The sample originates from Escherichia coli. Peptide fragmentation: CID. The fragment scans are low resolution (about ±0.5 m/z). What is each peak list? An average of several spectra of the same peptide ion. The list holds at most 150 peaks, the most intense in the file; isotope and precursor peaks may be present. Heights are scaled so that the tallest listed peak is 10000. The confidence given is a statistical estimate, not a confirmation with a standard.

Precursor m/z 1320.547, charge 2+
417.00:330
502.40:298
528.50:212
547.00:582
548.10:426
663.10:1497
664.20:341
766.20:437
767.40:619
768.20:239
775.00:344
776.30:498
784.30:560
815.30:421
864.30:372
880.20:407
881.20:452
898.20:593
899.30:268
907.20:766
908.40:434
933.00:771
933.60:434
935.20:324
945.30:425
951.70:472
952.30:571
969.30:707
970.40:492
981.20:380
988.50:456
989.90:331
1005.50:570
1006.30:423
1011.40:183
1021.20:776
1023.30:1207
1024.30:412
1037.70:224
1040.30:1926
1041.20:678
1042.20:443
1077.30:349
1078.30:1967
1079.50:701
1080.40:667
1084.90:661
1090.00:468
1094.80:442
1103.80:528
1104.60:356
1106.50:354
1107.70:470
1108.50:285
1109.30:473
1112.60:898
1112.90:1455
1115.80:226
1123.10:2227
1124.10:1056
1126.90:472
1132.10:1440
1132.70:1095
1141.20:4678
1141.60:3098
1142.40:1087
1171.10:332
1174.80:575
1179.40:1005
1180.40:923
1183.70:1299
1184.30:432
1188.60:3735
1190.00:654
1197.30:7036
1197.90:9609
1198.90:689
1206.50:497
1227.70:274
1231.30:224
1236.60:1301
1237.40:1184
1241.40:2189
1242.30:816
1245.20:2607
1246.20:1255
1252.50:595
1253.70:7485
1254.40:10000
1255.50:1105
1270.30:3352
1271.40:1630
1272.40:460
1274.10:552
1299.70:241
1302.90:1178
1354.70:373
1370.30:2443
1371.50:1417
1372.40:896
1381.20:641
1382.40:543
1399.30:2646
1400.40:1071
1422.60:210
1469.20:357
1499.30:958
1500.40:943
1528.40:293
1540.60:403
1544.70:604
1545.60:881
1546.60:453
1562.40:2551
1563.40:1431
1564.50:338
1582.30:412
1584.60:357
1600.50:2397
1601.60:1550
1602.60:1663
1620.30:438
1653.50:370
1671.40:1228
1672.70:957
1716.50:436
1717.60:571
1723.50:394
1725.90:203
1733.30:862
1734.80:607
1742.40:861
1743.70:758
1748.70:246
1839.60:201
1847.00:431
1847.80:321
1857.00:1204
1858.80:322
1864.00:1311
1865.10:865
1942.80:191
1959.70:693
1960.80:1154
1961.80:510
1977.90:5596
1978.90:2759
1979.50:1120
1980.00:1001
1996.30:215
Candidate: GGDGNYGYNAATEEYGNMIDMGILD
P(correct): 99%
Mods: none
Calculated mass: 2639.0792 Da
Bonds covered: 13 of 24
Protein: Chaperonin GroEL (groEL, P0A6F5)
Protein's organism: Escherichia coli
Order not fixed by the main ion series: G1-N9, G22-D25
Peak assignments:
m/z 1141.20: b12
m/z 1270.30: b13
m/z 1399.30: b14
m/z 1562.40: b15
m/z 1370.30: y12
m/z 1600.50: y14
m/z 1241.40: y11
m/z 1078.30: y10
m/z 1040.30: b11
m/z 1271.40: b13+i
m/z 1601.60: y14+i
m/z 663.10: y6
m/z 1563.40: b15+i
m/z 1371.50: y12+i
m/z 1671.40: y15
m/z 1023.30: b11-NH3
m/z 1400.40: b14+i
m/z 1242.30: y11+i
m/z 1021.20: y9
m/z 907.20: y8
m/z 969.30: b10
m/z 1079.50: y10+i
m/z 1959.70: b19-H2O
m/z 1041.20: b11+i
m/z 898.20: b9
m/z 547.00: b6-NH3
m/z 952.30: b10-NH3
m/z 1717.60: b17-NH3+i
m/z 776.30: y7
m/z 970.40: b10+i
m/z 881.20: b9-NH3
m/z 766.20: b8-H2O
m/z 1716.50: b17-NH3
m/z 548.10: y5
m/z 1024.30: b11-NH3+i
m/z 880.20: b9-H2O
m/z 1653.50: y15-H2O
m/z 664.20: y6+i
m/z 417.00: y4
m/z 899.30: b9+i
m/z 1839.60: y17-NH3